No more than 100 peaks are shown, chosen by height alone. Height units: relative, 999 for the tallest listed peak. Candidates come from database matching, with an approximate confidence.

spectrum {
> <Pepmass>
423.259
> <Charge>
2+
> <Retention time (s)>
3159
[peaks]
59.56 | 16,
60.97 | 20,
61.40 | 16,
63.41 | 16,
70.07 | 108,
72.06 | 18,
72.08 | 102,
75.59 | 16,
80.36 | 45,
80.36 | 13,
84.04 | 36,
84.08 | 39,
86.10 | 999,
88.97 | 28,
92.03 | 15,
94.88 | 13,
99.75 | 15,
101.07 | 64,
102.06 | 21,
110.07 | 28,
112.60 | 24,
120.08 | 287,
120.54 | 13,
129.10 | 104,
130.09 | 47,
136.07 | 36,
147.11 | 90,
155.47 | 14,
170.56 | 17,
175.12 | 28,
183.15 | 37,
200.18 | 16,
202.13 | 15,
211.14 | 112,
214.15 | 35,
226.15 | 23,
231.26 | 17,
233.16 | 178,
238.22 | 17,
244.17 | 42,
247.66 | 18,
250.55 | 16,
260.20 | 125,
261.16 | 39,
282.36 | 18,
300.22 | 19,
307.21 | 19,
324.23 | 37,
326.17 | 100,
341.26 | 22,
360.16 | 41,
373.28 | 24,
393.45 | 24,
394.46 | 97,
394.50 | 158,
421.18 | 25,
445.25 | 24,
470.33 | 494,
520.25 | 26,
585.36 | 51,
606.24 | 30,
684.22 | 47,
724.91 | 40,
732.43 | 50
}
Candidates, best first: {"LFDPIIK": "firm"}
Modifications: none | Calculated mass: 844.5058 Da | Matched intensity: 68% | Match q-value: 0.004 | Species: Schistosoma mansoni
Assigned peaks:
- 70.07: imm(P)
- 84.08: imm(K-NH3)
- 86.10: imm(L/I)
- 120.08: imm(F)
- 129.10: y1-H2O
- 130.09: y1-NH3
- 147.11: y1
- 183.15: internal PI-CO
- 211.14: internal PI
- 233.16: a2
- 260.20: y2
- 261.16: b2
- 324.23: internal PII
- 326.17: internal DPI
- 360.16: internal FDP
- 373.28: y3
- 470.33: y4
- 585.36: y5
- 732.43: y6

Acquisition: Derived from Schistosoma mansoni. Sample conditions: material: esophageal fragment of adult worm; time: adult, 45 days after mouse infection. Protein cleavage by trypsin. Spectra were acquired on Q Exactive HF.